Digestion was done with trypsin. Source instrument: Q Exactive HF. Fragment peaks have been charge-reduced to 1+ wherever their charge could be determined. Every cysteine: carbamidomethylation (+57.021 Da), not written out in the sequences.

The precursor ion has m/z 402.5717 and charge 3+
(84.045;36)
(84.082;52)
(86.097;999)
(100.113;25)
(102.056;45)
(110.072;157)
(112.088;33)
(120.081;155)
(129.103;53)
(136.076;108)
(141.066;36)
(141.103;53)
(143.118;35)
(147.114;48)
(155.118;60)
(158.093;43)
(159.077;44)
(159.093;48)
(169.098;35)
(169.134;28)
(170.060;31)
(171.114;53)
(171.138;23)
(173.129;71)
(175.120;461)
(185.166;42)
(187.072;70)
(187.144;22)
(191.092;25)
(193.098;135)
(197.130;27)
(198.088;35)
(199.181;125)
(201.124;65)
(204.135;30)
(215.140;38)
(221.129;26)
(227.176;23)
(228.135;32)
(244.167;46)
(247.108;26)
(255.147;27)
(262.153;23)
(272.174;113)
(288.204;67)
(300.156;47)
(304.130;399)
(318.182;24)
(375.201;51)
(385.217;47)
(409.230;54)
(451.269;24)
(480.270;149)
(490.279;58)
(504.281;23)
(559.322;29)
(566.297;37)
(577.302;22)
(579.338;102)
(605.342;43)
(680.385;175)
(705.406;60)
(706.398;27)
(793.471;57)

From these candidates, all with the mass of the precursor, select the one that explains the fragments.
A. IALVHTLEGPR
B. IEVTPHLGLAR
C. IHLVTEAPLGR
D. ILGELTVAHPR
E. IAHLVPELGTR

D, ILGELTVAHPR. A count of matched b and y ions gives 2 for A, 1 for B, 1 for C, 8 for D and 1 for E.

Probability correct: 99%
Peak identities: 84.045 immonium E-H2O; 86.097 immonium L/I; 102.056 immonium E; 110.072 immonium H; 112.088 immonium R-NH3; 143.118 internal-LG-CO; 158.093 y1-NH3+; 159.077 internal-GE-CO; 171.114 internal-LG; 173.129 internal-TV-CO; 175.120 y1+; 187.072 internal-GE; 187.144 internal-LT-CO; 197.130 internal-LT-H2O; 199.181 a2+; 201.124 internal-TV; 215.140 internal-LT; 227.176 b2+; 255.147 y2-NH3+; 272.174 y2+; 300.156 internal-LGE; 409.230 y3+; 480.270 y4+; 579.338 y5+; 680.385 y6+; 793.471 y7+